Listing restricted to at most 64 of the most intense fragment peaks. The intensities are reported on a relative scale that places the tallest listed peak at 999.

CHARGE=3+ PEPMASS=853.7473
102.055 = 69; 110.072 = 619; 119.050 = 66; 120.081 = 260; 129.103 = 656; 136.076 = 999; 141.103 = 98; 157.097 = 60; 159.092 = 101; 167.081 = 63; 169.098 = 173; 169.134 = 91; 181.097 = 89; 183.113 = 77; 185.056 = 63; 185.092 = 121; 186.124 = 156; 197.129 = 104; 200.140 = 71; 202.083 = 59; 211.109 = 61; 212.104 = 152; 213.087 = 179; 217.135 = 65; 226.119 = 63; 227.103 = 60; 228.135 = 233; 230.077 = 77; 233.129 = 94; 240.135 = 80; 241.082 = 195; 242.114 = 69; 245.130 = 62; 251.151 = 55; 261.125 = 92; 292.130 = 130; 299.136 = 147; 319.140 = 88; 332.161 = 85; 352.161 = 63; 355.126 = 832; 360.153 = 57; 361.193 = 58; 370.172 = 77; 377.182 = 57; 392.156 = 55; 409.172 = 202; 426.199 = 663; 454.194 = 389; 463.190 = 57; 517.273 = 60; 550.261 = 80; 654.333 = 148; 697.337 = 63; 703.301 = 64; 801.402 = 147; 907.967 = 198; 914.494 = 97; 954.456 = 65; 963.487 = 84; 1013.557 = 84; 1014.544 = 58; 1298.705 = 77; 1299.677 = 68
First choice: [-17.0265]-QENVYQPNSAFADVVIFHQNKQ, probability 90%
Modifications: cyclisation to pyroglutamate on the N-terminus
Bonds covered: 9 of 21
Measured neutral mass: 2558.220 Da
Assigned peaks: y4 (517.27) | y5 (654.33) | y6 (801.40) | y7 (914.49) | y8 (1013.56) | y16++ (907.97) | b2 (241.08) | b3 (355.13) | b4 (454.19) | y17-NH3++ (963.49) | a2 (213.09) | a4 (426.20) | int. NS (202.08) | int. PN (212.10) | int. QP (226.12) | int. YQ (292.13) | int. PNS (299.14) | int. PNSA (370.17) | int. NVY (377.18) | imm E (102.06) | imm H (110.07) | imm F (120.08) | imm Y (136.08)

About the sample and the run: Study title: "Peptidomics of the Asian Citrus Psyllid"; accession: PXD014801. The sample derives from Diaphorina citri. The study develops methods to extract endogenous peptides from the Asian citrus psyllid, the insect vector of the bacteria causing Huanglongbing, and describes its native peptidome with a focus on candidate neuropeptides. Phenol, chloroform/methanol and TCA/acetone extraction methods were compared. Enzyme: none (no digestion step). Measurements were performed with Orbitrap Fusion Lumos as the instrument.